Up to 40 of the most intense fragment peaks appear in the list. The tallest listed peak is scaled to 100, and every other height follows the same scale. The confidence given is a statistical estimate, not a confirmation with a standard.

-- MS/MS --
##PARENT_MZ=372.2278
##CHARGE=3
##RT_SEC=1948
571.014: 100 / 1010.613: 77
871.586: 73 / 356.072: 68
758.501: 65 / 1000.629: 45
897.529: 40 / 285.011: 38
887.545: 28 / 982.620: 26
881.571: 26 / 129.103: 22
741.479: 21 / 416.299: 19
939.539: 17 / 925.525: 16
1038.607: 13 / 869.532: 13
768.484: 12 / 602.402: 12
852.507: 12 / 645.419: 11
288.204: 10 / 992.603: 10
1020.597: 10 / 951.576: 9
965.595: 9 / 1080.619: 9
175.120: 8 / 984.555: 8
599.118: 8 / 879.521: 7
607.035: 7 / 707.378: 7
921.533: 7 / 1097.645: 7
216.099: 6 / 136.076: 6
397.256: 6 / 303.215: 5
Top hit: NEIRSVKRL (99%)
Backbone bonds with an ion: 6 of 8 | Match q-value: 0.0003 | Protein match: F-box only protein 7 (FBXO7, Q9Y3I1) | Organism: Homo sapiens | Observed mass: 1113.662 Da
Interpreted peaks:
| m/z | ion |
|---|---|
| 288.204 | y2 |
| 416.299 | y3 |
| 602.402 | y5 |
| 758.501 | y6 |
| 871.586 | y7 |
| 1000.629 | y8 |
| 741.479 | y6-NH3 |
| 982.620 | y8-H2O |
| 216.099 | a2 |

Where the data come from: This sample is of Homo sapiens origin. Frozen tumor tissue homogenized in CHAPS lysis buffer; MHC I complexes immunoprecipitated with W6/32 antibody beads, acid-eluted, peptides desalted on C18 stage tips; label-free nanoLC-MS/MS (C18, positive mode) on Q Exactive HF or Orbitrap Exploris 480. No digest: the peptides were measured without adding a protease.